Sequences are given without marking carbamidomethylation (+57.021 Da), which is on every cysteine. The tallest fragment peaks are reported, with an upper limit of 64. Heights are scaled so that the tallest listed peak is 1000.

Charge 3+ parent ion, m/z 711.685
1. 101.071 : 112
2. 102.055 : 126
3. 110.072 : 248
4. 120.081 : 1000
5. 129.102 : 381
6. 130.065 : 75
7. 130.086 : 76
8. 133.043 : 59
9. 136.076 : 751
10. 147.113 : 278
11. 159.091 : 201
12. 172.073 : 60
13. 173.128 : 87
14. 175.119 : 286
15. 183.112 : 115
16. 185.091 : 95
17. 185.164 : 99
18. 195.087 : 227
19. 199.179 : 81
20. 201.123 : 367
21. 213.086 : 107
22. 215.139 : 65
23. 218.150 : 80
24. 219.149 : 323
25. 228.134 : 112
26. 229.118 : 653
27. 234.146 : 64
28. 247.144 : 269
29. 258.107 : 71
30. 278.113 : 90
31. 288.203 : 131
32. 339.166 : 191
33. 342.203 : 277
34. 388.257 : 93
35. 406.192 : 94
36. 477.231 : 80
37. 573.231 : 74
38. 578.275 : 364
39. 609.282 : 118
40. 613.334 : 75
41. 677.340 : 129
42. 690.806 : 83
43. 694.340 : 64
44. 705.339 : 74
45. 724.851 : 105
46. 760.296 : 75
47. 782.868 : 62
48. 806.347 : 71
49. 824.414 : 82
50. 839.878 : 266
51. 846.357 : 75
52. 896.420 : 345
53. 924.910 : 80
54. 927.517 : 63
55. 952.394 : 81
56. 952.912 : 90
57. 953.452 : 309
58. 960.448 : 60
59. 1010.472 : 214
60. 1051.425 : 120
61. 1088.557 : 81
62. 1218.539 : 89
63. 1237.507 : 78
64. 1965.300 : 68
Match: IDLLDDSCIKNEEAEGLAK
Probability correct: 99%
Formula: C89H149N23O35S
Share of listed intensity explained: 33%
Source protein: Ras-related protein Rab-23 (Rab23, P35288)
Residues: 123-141
Neutral mass: 2132.033 Da
Order taken from the database: S7-I9, N11-E15, G16-L17
Peak annotations:
* 102.055 = immonium E
* 129.102 = y1-H2O
* 130.086 = y1-NH3
* 133.043 = immonium C(cam)
* 147.113 = y1
* 201.123 = a2
* 218.150 = y2
* 229.118 = b2
* 258.107 = internal-AEG
* 342.203 = b3
* 388.257 = y4
* 724.851 = y13²⁺
* 839.878 = y15²⁺
* 896.420 = y16²⁺
* 960.448 = y9
* 1010.472 = y18²⁺
* 1088.557 = y10

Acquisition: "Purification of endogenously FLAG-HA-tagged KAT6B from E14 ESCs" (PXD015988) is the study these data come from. The specimen is from Mus musculus. Sample conditions: strain: E14 embryonic stem cells; material: nuclear extract; genotype: endogenous N-terminal FLAG-HA-tagged Kat6b; treatment: FLAG affinity purification, bait KAT6B; extract: anti-FLAG pull-down eluate, in-gel trypsin digest. Digestion enzyme: trypsin. For these measurements the instrument was Orbitrap Fusion Lumos and fragmentation was done by HCD.